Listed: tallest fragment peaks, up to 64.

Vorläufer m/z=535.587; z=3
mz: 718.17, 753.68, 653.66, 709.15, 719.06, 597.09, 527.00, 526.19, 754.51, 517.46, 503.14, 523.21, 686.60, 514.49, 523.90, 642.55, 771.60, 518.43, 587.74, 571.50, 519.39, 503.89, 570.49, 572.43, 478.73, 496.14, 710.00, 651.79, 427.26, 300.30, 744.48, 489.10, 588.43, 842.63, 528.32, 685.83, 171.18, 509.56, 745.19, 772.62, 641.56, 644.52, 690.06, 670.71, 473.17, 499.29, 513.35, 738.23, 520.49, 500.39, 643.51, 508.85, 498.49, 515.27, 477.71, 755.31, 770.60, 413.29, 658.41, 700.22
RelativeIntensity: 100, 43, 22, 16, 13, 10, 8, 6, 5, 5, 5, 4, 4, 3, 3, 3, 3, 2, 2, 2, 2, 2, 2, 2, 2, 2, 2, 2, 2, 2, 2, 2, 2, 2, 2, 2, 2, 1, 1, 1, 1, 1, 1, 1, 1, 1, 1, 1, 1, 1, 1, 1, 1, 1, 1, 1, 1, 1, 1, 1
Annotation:
- y5, 571.50
- y10^2, 597.09
- y11^2 +L, 653.66
- y12^2 +E, 718.17
- y13^2 +A, 753.68
- b12^2, 686.60
- y9-18^2, 523.21
- y10-18^2, 587.74
- y12-18^2 or y12-17^2, 709.15
Assignment: VAELEEEM(+15.99)SSLHSK
How sure: very strong, 99%
Calculated monoisotopic mass: 1603.7400 Da
Share of listed intensity explained: 64%
Backbone bonds with an ion: 6 of 13
Organism: Selaginella moellendorffii
Precursor neutral mass: 1603.739 Da
Order not shown by the fragments: E5-S9, S10-H12, S13-K14

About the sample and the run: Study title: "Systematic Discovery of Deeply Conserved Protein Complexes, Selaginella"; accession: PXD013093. In terms of species, the sample is from Selaginella moellendorffii. Experimental condition: run type: fraction series; material: green tissue; extract: native protein extract, size exclusion chromatography; fraction: SEC fraction 04. The digest was prepared with trypsin. These spectra were measured on Orbitrap Fusion Lumos. Fragment masses are of low resolution, good to about 0.5 m/z.